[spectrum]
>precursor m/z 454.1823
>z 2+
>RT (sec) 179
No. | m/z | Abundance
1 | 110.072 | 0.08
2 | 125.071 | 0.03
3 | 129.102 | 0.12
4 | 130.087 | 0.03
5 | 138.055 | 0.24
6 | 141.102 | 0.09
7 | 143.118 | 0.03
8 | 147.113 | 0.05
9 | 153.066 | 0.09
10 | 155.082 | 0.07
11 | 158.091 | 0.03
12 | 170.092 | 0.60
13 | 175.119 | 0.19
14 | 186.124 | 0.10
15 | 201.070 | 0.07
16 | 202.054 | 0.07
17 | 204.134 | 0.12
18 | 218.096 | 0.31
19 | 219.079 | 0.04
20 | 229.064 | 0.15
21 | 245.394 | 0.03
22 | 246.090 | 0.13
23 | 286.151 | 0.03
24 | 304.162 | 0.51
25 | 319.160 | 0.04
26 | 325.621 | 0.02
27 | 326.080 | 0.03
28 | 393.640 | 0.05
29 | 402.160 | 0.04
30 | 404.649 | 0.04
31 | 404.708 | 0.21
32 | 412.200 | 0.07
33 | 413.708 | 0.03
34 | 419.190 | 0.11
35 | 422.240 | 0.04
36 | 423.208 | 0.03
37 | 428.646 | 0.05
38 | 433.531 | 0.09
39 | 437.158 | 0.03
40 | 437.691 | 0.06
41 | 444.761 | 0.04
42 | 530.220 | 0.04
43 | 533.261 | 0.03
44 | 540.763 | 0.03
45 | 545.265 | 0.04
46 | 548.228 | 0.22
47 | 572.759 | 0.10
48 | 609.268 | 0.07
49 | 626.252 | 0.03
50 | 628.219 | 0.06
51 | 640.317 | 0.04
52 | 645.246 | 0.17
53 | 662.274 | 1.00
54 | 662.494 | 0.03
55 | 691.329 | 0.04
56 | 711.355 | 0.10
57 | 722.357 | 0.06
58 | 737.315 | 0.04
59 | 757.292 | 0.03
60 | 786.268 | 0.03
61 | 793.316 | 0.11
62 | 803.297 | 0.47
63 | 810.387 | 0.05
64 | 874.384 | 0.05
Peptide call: NMNEDER (99%)
Molecular formula: C33H54N12O16S
Share of listed intensity explained: 43%
Backbone bonds with an ion: 6 of 6
Residues the ladder does not order: none
Marked peaks:
y1-NH3 158.09
y1 175.12
a2 218.10
b2-NH3 229.06
b2 246.09
y2-H2O 286.15
y2 304.16
y3-NH3 402.16
y3 419.19
y4-H2O 530.22
y4 548.23
y5-NH3 645.25
y5 662.27
y6 793.32

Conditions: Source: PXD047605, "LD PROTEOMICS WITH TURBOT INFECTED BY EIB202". The analysed material came from Scophthalmus maximus. Liver homogenised in sucrose buffer, lipid droplets purified by ultracentrifugation and washing, proteins extracted; 4D label-free LC-MS/MS on Q Exactive HF. The sample: material: liver lipid droplets; time: 48 hours post-injection; treatment: PBS injection (control). Proteins were subjected to digestion with trypsin. MS2 spectra: HCD, acquired on Q Exactive HF.